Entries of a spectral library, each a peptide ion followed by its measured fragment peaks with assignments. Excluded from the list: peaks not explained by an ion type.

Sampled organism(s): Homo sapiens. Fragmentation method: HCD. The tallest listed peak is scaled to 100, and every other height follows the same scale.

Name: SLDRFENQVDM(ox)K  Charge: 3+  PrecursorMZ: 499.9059
120.081 3 Imm-F
129.102 7 y1-H2O
147.113 3 y1
173.129 99 a2
201.124 26 b2
294.149 28 y2
309.651 4 y5-H2O^2+
345.178 7 y3-CH4SO
375.676 3 y6^2+
409.176 35 y3
423.194 3 b7-NH3^2+
431.707 11 b7^2+
444.244 4 y4-CH4SO
487.221 9 b8-NH3^2+
493.898 4 prec-H2O^3+
494.229 18 prec-NH3^3+
495.738 13 b8^2+
508.246 38 y4
548.244 4 internal DRFE
591.783 9 y9^2+
617.300 20 y10-CH4SO^2+
619.278 3 y5-NH3
636.305 7 y5
640.290 11 y10-H2O^2+
640.784 44 y10-NH3^2+
649.298 100 y10^2+
705.844 10 y11^2+
748.363 21 b6
750.352 10 y6
844.398 3 b7-H2O
862.409 12 b7
990.466 8 b8
Probability correct: 99%

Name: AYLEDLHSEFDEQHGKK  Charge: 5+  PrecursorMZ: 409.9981
102.055 14 Imm-E
110.072 24 Imm-H
120.081 100 Imm-F
129.102 18 y1-H2O
130.086 10 y1-NH3
136.076 77 Imm-Y
147.113 16 y1
207.113 61 a2
215.139 21 internal LE-CO
235.108 46 b2
243.134 10 internal LE
251.150 5 internal LH
263.102 10 internal FD
332.230 6 y3
348.193 8 b3
354.693 20 y6-H2O^2+
363.699 10 y6^2+
421.213 21 y7^2+
447.877 5 y11^3+
469.289 7 y4
523.915 6 y13^3+
602.781 6 y10^2+
842.408 5 b7
Probability correct: 99%

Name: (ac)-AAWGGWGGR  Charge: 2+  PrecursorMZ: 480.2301
159.092 53 Imm-W
175.119 2 y1
185.093 5 b2
232.140 2 y2
258.124 14 y5-NH3^2+
289.163 8 y3
343.177 4 a3
371.172 7 b3
379.673 15 y7-NH3^2+
388.186 13 y7^2+
423.706 2 y8^2+
428.196 4 b4
471.226 3 prec-H2O^2+
475.242 6 y4
485.214 2 b5
532.264 19 y5
589.285 100 y6
775.365 17 y7
846.410 3 y8
Probability correct: 99%

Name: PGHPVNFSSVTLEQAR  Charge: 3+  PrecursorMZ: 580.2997
110.071 15 Imm-H
120.081 22 Imm-F
169.133 4 internal PV-CO
173.128 6 internal VT-CO
175.119 10 y1
187.144 14 internal TL-CO
197.128 3 internal PV
201.123 4 internal VT
215.139 7 internal TL
234.123 4 internal NF-CO
246.157 4 y2
262.118 3 internal NF
292.140 17 b3
301.655 10 b6^2+
311.170 6 internal PVN
366.677 3 b7-NH3^2+
374.214 17 y3
409.700 7 b8-H2O^2+
410.197 3 b8-NH3^2+
418.704 5 b8^2+
453.216 13 b9-H2O^2+
460.264 3 a5
462.220 5 b9^2+
485.243 5 y4-H2O
488.261 9 b5
503.256 53 y4
553.273 7 b11-H2O^2+
574.307 3 a6
602.304 17 b6
616.340 43 y5
699.375 4 y6-H2O
700.362 3 y6-NH3
717.388 100 y6
721.375 4 a7
732.347 3 b7-NH3
749.371 13 b7
816.454 17 y7
818.399 3 b8-H2O
836.410 6 b8
885.475 3 y8-H2O
903.489 26 y8
905.422 19 b9-H2O
923.436 14 b9
990.520 10 y9
1022.509 4 b10
1105.548 4 b11-H2O
Probability correct: 99%

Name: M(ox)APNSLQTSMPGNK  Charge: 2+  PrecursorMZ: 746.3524
129.103 4 y1-H2O
147.113 2 y1
184.109 3 internal PN-CO
191.085 61 a2
212.104 18 internal PN
219.081 22 b2
261.155 4 y2
269.125 3 internal PGN
281.126 3 internal PNS-H2O
299.135 17 internal PNS
318.177 4 y3
397.220 3 y4-H2O
398.207 6 y4-NH3
415.231 100 y4
523.258 4 y10-NH3^2+
540.282 7 internal PNSLQ
546.277 5 y5
628.314 7 y12-H2O^2+
628.811 10 y12-NH3^2+
633.305 7 y6
637.317 53 y12^2+
734.352 18 y7
845.381 5 y8-NH3
859.405 4 b8
862.411 16 y8
975.494 6 y9
1062.535 11 y10
1176.561 5 y11
1273.629 29 y12
Probability correct: 99%